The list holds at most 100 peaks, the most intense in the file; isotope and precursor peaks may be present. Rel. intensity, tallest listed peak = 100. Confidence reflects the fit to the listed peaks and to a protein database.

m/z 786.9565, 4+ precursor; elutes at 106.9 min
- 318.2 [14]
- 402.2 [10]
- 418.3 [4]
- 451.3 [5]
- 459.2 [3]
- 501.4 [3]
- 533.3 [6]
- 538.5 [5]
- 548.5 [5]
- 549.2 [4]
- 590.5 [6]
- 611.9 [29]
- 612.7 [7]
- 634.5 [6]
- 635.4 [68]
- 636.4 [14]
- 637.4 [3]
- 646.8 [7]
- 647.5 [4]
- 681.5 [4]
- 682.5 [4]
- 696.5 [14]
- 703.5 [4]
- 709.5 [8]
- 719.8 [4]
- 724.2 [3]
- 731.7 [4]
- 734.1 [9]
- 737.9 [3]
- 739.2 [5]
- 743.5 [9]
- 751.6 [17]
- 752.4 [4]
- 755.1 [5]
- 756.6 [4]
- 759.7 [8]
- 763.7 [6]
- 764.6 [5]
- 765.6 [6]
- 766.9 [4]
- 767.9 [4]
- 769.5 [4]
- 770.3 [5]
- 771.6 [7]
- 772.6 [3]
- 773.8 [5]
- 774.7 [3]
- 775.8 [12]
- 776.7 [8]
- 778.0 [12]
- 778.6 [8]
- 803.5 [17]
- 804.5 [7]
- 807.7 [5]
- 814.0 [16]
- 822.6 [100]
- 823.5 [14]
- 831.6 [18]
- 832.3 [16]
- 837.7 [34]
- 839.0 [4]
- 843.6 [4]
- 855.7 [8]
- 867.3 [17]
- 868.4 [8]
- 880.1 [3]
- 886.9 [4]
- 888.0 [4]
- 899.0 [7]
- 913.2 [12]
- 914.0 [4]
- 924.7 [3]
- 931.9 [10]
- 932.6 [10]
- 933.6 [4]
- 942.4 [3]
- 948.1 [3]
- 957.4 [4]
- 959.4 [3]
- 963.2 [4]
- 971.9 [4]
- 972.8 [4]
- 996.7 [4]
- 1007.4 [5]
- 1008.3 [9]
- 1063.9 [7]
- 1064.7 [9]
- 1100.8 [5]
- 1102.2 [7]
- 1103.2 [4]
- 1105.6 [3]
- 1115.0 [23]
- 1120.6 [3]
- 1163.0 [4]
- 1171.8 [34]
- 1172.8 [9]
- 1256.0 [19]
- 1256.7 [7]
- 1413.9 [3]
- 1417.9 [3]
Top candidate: [TMTpro]-LPTSSK[TMTpro]PPGAVPSN[Deamidated]ALTNPAPSK[TMTpro], medium, 80%
Peak assignments: 318.2: y3 2+; 402.2: y5 2+; 418.3: b1; 451.3: y1; 611.9: b6 2+; 635.4: y3; 636.4: y3 isotope; 751.6: y12 2+; 803.5: y5; 804.5: y5 isotope; 822.6: b11 2+; 1115.0: b17 2+; 1171.8: b18 2+; 1256.0: b20 2+

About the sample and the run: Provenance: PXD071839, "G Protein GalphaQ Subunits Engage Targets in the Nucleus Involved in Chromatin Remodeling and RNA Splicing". Species of origin: Homo sapiens. Protein cleavage by trypsin. MS/MS on Orbitrap Fusion, fragmentation by CID. Fragment m/z values are accurate only to about 0.5.